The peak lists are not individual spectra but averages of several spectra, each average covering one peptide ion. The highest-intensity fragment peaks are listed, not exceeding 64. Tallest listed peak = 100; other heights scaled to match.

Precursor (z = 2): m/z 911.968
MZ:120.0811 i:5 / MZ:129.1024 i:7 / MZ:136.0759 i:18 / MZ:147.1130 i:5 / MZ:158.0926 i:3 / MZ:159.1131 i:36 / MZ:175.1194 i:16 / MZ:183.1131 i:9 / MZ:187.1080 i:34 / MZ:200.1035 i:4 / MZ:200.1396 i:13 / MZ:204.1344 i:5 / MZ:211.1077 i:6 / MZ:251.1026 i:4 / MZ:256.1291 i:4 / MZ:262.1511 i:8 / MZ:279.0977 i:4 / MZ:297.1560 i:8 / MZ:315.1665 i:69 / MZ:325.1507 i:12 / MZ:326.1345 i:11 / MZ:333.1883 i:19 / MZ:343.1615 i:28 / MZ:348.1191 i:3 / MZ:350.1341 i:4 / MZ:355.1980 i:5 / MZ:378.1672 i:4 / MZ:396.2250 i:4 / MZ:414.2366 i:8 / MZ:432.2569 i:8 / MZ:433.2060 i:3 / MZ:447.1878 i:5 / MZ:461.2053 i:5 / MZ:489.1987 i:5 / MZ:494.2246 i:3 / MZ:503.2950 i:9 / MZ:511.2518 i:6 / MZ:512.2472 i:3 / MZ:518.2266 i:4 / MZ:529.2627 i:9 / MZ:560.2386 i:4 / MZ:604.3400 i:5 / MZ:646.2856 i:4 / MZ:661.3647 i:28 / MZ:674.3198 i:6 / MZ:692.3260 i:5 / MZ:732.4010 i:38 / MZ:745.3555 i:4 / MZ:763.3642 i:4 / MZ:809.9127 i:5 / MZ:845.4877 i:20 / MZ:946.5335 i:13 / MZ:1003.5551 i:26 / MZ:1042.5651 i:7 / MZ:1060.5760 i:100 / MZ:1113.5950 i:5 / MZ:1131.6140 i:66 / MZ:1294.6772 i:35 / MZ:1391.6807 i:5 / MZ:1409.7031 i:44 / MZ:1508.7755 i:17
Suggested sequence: SVQVDYAGGTIAGTAVASR
Probability: 0.99
Lower-ranked matches: n/a
PTMs: none; Formula: C77H127N23O28; Matched intensity: 86%; Backbone bonds with an ion: 17 of 18
Assignments:
- 175.12: y1
- 262.15: y2
- 333.19: y3
- 432.26: y4
- 503.30: y5
- 604.34: y6
- 661.36: y7
- 732.40: y8
- 845.49: y9
- 946.53: y10
- 1003.56: y11
- 1060.58: y12
- 1131.61: y13
- 1294.68: y14
- 1409.70: y15
- 1508.78: y16
- 187.11: b2
- 315.17: b3
- 414.24: b4
- 529.26: b5
- 692.33: b6
- 763.36: b7
- 1391.68: b15
- 158.09: y1-NH3
- 1042.57: y12-H2O
- 1113.60: y13-H2O
- 809.91: y17-H2O 2+
- 297.16: b3-H2O
- 396.23: b4-H2O
- 511.25: b5-H2O
- 674.32: b6-H2O
- 745.36: b7-H2O
- 159.11: a2
- 251.10: int DY-CO
- 279.10: int DY
- 343.16: int QVD
- 350.13: int DYA
- 378.17: int VDY
- 136.08: immonium Y
- 512.25: b5-H2O isotope

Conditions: In terms of species, the sample is from Escherichia coli. These are HCD spectra.